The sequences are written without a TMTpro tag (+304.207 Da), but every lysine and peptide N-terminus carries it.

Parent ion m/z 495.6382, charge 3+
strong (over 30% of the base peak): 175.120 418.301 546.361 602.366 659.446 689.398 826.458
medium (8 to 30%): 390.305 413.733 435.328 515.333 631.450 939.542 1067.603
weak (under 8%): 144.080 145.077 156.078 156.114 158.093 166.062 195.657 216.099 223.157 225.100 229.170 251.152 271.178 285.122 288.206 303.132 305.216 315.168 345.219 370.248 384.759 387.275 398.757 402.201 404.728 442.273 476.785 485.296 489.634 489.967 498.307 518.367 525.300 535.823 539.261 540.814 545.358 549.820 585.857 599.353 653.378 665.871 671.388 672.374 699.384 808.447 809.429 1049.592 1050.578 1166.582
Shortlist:
* IQLHSSQVLR: 99%
Modifications: only the fixed ones; Chemical formula: C59[13C]7H114N18[15N]2O18; Calculated monoisotopic mass: 1483.8796 Da; Explained intensity: 89%; Bond coverage: 9 of 9; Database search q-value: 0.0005; Precursor neutral mass: 1483.893 Da; Order taken from the database: none
Annotated peaks: 158.093 is y1-NH3, 175.120 is y1, 216.099 is internal-SQ, 223.157 is internal-LH-CO, 225.100 is internal-HS, 251.152 is internal-LH, 271.178 is y2-NH3, 285.122 is internal-SSQ-H2O, 288.206 is y2, 303.132 is internal-SSQ, 305.216 is whole tag, 315.168 is internal-SQV, 370.248 is y3-NH3, 387.275 is y3, 390.305 is a1, 398.757 is b4++, 402.201 is internal-SSQV, 404.728 is y7-H2O++, 413.733 is y7++, 418.301 is b1, 442.273 is b5++, 476.785 is b6-H2O++, 489.634 is precursor-H2O+++, 489.967 is precursor-H2O+++ iso1, 498.307 is y4-NH3, 515.333 is y4, 518.367 is a2, 525.300 is y9-H2O++, 540.814 is b7-H2O++, 546.361 is b2, 549.820 is b7++, 599.353 is b8++, 602.366 is y5, 631.450 is a3, 659.446 is b3, 671.388 is y6-H2O, 672.374 is y6-NH3, 689.398 is y6, 808.447 is y7-H2O, 809.429 is y7-NH3, 826.458 is y7, 939.542 is y8, 1049.592 is y9-H2O, 1050.578 is y9-NH3, 1067.603 is y9

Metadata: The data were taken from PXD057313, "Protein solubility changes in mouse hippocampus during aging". The sample comes from Mus musculus. Sample details: run type: fraction series; material: hippocampus; fraction: 6. Digestion: trypsin. Fragmentation: HCD; instrument: Orbitrap Exploris 480.